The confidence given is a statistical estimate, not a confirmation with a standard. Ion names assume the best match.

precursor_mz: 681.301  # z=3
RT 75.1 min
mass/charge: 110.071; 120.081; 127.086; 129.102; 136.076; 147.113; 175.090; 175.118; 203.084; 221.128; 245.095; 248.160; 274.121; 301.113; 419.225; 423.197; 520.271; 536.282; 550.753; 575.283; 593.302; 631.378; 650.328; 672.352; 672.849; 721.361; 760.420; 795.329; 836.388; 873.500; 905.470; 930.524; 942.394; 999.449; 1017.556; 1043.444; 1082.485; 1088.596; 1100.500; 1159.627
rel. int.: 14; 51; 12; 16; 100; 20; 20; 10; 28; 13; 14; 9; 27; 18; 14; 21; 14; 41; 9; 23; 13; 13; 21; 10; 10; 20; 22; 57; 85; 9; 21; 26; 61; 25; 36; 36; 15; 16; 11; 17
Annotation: 110.071 = H immonium, 120.081 = F immonium, 129.102 = y1-H2O, 136.076 = Y immonium, 147.113 = y1, 248.160 = y2, 301.113 = internal GGAD, 419.225 = y4, 423.197 = b4, 520.271 = y5, 536.282 = b5, 550.753 = b11^2, 593.302 = b6, 650.328 = b7, 721.361 = b8, 795.329 = y7, 836.388 = b9, 942.394 = y8, 999.449 = b10, 1043.444 = y9, 1082.485 = b11-H2O, 1100.500 = b11
Likeliest peptide: HGDLIGGADYTFDC[Carbamidomethyl]TGNTK
Probability correct: 0.99
Modified residues: carbamidomethylation on C14; Calculated mass: 2040.8847 Da; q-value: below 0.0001; Measured neutral mass: 2040.881 Da; Order not shown by the fragments: H1-L4, D13-C14, G16-N17
Apparently also in the isolation window: AMAASGIEGNLSIK (2+), giving 203.084 = b2, 274.121 = b3, 631.378 = y6, 760.420 = y7, 873.500 = y8, 930.524 = y9, 1017.556 = y10, 1088.596 = y11, 1159.627 = y12

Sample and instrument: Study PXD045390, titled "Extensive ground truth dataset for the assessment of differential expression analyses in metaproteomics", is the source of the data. Protease for the digest: trypsin. Mass spectrometer: Orbitrap Exploris 480. Fragmentation method: HCD.